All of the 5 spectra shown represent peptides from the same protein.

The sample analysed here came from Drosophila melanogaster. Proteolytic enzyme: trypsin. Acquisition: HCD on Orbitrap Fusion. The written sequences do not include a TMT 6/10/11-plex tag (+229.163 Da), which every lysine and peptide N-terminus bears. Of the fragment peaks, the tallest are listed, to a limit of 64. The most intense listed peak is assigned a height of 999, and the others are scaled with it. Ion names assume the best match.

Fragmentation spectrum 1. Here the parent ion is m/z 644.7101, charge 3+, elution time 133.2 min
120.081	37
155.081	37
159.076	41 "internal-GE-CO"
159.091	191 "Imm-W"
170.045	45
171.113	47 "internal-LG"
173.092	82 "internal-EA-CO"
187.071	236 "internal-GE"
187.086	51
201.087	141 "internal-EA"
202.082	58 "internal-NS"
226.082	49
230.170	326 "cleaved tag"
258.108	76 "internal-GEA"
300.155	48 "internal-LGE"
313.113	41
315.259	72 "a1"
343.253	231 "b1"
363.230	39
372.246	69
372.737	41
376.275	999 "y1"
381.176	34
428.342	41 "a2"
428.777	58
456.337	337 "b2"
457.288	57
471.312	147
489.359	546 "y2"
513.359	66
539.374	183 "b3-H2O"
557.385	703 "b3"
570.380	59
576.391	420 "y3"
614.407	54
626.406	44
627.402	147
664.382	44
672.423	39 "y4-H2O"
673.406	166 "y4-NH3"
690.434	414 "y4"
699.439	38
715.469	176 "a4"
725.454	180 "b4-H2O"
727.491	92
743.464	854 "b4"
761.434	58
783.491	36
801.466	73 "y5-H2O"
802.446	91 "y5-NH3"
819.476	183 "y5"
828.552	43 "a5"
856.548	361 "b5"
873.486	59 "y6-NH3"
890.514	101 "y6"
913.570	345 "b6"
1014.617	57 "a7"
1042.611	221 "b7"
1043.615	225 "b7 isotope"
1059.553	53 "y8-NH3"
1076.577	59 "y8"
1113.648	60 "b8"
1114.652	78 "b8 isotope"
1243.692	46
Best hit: LITWLGEAENSLK (prob. 99%)

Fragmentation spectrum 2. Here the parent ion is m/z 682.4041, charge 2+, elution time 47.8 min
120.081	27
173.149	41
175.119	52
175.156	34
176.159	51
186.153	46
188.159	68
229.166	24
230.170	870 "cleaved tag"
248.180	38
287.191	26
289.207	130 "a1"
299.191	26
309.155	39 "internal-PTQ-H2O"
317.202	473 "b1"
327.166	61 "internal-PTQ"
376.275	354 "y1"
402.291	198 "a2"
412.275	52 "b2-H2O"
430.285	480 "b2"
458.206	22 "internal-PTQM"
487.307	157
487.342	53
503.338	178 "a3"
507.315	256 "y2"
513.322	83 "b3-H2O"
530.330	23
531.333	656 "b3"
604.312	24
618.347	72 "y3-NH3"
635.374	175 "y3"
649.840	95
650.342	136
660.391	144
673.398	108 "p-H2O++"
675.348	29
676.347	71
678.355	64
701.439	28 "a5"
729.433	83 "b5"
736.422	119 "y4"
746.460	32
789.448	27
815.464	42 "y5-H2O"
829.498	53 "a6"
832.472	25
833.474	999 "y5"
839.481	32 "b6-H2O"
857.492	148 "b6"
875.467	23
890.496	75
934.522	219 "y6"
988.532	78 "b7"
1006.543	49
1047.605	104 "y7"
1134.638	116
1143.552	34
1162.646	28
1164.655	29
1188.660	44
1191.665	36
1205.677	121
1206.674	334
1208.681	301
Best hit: SLTPTQMK (prob. 99%)

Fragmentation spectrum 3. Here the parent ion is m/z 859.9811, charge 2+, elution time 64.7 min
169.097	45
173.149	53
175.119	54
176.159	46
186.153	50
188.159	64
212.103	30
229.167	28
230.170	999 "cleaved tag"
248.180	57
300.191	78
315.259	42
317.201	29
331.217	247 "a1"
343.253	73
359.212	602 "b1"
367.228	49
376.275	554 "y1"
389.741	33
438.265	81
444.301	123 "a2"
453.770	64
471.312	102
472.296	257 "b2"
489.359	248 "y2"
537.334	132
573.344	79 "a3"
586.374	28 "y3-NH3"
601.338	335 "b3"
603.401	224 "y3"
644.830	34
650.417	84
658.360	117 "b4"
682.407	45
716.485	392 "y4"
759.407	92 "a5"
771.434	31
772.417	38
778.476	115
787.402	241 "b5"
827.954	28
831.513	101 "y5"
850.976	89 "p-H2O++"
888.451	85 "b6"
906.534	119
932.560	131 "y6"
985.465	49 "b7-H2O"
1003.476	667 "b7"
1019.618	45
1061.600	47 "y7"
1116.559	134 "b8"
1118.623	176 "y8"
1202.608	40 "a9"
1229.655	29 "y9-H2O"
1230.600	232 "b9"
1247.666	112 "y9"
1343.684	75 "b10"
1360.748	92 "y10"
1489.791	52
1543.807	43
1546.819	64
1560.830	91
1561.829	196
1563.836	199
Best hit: EIEGETDLNLK (prob. 99%)

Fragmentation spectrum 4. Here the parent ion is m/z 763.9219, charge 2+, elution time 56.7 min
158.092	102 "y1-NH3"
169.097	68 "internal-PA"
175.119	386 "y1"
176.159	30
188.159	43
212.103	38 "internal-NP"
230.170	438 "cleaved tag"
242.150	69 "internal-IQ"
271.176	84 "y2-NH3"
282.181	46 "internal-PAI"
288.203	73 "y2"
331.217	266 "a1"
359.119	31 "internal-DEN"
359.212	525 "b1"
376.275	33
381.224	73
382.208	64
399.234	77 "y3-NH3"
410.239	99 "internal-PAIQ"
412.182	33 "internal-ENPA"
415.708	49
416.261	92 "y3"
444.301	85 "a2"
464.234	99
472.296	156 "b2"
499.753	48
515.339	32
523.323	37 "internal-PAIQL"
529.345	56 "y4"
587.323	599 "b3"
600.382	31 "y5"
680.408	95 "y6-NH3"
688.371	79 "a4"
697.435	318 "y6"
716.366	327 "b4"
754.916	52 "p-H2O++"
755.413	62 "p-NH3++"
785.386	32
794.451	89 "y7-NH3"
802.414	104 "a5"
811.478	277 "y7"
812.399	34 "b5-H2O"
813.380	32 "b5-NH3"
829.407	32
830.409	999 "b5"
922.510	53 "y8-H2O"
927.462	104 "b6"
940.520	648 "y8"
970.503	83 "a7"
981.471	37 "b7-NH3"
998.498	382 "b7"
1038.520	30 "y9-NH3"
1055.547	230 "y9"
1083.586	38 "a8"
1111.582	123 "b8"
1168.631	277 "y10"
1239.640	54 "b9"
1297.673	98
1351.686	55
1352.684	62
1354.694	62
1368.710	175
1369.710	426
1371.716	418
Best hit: EIDENPAIQLR (prob. 99%)

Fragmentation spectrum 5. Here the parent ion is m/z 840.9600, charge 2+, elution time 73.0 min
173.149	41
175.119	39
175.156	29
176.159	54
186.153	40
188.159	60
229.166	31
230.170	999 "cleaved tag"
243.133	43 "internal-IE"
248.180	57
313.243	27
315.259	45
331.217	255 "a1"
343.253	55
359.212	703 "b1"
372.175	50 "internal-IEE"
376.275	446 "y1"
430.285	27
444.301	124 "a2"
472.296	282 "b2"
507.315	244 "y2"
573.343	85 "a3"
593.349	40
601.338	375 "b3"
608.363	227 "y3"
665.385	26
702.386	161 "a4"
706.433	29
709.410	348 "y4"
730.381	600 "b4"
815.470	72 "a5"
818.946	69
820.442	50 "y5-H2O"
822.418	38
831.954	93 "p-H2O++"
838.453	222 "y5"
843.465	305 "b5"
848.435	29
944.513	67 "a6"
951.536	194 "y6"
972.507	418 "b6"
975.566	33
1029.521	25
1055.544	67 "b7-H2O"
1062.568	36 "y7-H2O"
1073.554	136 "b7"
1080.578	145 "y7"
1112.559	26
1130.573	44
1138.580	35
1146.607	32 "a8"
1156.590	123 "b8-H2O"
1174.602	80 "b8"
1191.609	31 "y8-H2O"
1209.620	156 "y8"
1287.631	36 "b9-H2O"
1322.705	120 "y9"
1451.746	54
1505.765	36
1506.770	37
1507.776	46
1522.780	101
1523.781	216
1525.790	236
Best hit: EIEELETTMK (prob. 99%)

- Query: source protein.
  Muscle-specific protein 300 kDa (Msp300, M9MRD1).